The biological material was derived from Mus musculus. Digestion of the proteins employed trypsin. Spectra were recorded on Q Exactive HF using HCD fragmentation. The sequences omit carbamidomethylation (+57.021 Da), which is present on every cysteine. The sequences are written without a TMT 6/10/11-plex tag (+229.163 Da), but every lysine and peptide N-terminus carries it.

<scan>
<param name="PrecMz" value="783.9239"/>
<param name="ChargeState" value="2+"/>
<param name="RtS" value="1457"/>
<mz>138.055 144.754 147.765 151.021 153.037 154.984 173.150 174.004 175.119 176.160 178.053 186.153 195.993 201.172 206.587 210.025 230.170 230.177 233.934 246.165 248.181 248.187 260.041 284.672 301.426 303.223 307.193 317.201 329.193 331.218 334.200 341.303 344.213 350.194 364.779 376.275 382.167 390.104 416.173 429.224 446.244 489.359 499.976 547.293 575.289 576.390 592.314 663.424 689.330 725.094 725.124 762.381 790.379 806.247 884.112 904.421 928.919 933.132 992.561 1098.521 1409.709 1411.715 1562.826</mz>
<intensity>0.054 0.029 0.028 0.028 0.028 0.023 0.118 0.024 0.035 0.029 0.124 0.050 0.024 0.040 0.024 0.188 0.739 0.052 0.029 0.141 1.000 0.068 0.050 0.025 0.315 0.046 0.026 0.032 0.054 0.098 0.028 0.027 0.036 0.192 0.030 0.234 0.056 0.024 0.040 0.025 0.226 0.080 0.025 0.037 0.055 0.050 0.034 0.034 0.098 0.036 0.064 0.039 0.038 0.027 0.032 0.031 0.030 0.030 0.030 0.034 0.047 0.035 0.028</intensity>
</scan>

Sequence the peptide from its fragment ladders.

The precursor m/z of 783.9239 at charge 2+ translates to a neutral mass of 1565.833 Da.

Beginning at water plus a proton (19.018), read the y ions from the C-terminus:
y1 376.275: +357.257 = K(+229.16)
y2 489.359: +113.084 = L/I
y3 576.390: +87.031 = S
y4 663.424: +87.034 = S
y(n) 992.561: +329.137 = residues left unassigned
Between the last y ion and the whole peptide (MH+): 574.28 = residues left unassigned

The b-ion series, read from the N-terminus, with a start of 1.007 (one proton):
b1 331.218: +330.211 = T with the terminal +229.16
b2 446.244: +115.026 = D
b3 575.289: +129.045 = E
b4 689.330: +114.041 = N
b5 790.379: +101.049 = T
b6 904.421: +114.042 = N

Assigned peptide TDENTNSSLK, theoretical mass 1565.830 Da. The mass differences alone cannot distinguish L from I.

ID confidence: confident
Fragment matches:
230.17,tag ion
303.22,a1
331.22,b1
376.28,y1
446.24,b2
489.36,y2
547.29,a3
575.29,b3
576.39,y3
663.42,y4
689.33,b4
762.38,a5
790.38,b5
904.42,b6
992.56,y7